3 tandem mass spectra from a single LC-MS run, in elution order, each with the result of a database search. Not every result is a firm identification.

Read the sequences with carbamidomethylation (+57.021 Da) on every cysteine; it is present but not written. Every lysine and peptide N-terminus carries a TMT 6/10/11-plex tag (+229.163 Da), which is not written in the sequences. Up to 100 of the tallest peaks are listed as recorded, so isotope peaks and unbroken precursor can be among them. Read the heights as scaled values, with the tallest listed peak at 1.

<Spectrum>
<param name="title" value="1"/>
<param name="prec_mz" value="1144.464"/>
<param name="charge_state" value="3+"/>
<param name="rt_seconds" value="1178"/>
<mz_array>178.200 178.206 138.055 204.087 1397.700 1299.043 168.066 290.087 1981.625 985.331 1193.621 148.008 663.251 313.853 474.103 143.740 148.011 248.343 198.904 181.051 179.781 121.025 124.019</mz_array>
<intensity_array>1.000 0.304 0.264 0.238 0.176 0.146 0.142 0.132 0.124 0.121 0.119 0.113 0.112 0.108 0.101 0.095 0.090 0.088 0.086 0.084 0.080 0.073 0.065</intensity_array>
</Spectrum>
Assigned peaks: no ion series assigned
Sequence: unidentified
Precursor neutral mass: 3430.370 Da

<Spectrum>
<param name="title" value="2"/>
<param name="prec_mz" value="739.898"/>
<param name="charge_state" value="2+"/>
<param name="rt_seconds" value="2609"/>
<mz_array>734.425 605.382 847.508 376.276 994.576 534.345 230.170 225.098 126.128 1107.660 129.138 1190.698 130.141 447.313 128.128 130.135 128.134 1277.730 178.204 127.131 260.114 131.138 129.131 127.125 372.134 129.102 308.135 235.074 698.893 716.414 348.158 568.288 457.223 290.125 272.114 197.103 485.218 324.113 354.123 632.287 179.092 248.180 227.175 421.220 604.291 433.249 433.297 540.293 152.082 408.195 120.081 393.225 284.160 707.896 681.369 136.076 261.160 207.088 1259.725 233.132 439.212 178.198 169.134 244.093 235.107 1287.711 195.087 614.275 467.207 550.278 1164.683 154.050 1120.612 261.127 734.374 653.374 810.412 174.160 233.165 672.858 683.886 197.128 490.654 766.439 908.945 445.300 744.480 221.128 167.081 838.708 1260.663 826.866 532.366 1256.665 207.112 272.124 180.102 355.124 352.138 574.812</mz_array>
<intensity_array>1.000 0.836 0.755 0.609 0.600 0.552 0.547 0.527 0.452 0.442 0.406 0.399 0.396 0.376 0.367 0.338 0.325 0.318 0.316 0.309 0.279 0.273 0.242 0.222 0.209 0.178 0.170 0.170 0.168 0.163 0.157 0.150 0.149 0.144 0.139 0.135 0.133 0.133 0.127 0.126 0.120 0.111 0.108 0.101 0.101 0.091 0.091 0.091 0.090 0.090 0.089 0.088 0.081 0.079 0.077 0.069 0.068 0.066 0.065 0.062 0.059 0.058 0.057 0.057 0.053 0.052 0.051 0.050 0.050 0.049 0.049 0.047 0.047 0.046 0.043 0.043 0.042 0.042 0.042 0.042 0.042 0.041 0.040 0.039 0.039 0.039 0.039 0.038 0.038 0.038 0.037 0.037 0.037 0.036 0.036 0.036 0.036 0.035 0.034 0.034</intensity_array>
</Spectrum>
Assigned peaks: no ion series assigned
Sequence: none found
Precursor neutral mass: 1477.781 Da

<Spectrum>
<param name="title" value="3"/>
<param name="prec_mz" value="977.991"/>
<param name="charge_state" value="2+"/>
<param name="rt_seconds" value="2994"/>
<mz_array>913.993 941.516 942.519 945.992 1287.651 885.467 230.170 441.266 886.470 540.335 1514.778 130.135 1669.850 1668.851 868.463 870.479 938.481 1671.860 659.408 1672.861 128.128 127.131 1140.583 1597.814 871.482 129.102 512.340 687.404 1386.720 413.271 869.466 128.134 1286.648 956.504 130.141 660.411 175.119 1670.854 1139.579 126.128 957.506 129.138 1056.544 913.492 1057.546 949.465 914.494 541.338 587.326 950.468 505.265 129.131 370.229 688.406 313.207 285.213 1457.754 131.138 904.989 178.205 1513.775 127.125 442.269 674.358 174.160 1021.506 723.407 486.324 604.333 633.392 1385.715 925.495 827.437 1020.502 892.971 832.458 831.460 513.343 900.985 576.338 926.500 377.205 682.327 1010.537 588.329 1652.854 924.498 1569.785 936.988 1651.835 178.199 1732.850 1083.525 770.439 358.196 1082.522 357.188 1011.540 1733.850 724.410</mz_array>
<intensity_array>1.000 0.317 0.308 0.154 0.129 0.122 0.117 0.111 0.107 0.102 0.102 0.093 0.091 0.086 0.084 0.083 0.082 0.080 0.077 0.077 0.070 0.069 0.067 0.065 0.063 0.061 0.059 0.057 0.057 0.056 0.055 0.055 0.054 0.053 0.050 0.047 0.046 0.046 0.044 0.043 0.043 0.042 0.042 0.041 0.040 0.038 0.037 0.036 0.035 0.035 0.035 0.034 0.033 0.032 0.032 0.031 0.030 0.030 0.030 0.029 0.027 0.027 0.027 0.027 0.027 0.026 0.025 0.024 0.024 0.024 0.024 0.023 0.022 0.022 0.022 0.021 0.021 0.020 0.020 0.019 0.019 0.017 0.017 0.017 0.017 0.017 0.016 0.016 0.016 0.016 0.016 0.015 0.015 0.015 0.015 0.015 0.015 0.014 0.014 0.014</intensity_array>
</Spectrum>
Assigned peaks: no ion series assigned
Sequence: unidentified
Precursor neutral mass: 1953.967 Da
Part of the spectrum fits: M[Oxidation]GAVFM[Oxidation]DAPVSGGVGAAR, charge 2, m/z 977.49; its peaks: 175.119 y1, 505.265 b3, 587.326 y7, 604.333 b4, 674.358 y8, 870.479 y10, 941.516 y11, 1056.544 y12

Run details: The sample is from Mus musculus. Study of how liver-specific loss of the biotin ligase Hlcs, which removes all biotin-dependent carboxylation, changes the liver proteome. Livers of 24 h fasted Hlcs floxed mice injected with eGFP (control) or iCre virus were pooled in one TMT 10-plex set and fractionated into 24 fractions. Sample conditions: run type: fraction series; material: liver; genotype: Hlcs floxed; time: 24 h fasted; tmt mix: eGFP-injected control and iCre-injected Hlcs liver knockout; fraction: 16. The sample was digested using trypsin. Spectra were acquired by HCD fragmentation; the instrument was Orbitrap Fusion Lumos.